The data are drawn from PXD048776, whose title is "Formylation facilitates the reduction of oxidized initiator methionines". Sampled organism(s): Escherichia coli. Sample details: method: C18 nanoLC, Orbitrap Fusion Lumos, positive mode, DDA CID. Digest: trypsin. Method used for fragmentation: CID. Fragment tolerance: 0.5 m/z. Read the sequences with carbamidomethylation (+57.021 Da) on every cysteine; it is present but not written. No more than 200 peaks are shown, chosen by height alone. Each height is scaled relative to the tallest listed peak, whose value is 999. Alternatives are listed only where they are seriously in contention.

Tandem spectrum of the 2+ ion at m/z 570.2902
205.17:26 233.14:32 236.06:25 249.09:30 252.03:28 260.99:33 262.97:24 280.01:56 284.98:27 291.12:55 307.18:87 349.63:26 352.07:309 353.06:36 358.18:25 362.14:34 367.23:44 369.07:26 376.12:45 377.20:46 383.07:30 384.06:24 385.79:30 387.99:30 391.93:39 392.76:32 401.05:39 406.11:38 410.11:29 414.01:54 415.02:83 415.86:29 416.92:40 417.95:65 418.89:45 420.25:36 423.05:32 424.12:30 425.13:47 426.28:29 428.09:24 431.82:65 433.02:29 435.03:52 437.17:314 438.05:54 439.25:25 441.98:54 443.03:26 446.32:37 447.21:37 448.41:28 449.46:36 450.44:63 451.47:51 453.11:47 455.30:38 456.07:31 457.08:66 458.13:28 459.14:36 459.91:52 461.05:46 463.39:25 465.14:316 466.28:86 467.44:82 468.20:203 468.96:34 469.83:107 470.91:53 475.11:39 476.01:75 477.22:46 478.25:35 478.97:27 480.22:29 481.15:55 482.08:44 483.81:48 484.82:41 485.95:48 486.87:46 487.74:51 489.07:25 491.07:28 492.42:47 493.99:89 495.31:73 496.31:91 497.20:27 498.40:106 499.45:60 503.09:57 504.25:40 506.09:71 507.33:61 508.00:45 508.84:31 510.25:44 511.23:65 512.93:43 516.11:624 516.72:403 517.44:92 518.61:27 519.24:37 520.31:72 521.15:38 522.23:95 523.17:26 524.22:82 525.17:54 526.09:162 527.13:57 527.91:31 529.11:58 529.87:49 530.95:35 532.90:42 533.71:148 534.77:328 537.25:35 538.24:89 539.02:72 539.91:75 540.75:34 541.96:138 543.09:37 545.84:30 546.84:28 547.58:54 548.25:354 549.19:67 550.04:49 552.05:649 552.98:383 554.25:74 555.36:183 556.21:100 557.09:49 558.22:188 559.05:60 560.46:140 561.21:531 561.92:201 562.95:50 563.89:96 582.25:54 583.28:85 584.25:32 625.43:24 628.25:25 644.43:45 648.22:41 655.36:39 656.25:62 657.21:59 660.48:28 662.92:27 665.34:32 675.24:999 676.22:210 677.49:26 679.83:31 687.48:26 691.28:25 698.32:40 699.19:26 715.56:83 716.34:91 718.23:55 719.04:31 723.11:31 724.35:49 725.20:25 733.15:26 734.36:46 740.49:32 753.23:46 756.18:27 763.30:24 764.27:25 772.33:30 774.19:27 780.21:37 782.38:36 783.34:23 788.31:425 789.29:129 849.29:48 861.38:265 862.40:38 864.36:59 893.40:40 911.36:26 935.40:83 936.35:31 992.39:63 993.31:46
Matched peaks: [(291.12, "y3"), (352.07, "b3"), (353.06, "b3 isotope"), (406.11, "y4"), (437.17, "a4"), (465.14, "b4"), (466.28, "b4 isotope"), (468.20, "y9++"), (538.24, "a5"), (548.25, "b5-H2O"), (549.19, "b5-H2O isotope"), (561.21, "p-H2O++"), (675.24, "y7"), (676.22, "y7 isotope"), (716.34, "b7-H2O"), (734.36, "b7"), (788.31, "y8"), (789.29, "y8 isotope"), (849.29, "b8"), (935.40, "y9"), (936.35, "y9 isotope")]
What it could be: {"FGFITPADGSK": 0.99}
PTMs: none; Precursor mass error: -0.0 ppm; Explained intensity: 28%; Cleavages seen: 5 of 10; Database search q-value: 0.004; Protein: Cold shock-like protein CspC (cspC, P0A9Y8); Taxon: Escherichia coli; Observed mass: 1138.566 Da; Peptide ends: one end was not made by the enzyme; Order not shown by the fragments: F1-G2, T5-A7, G9-K11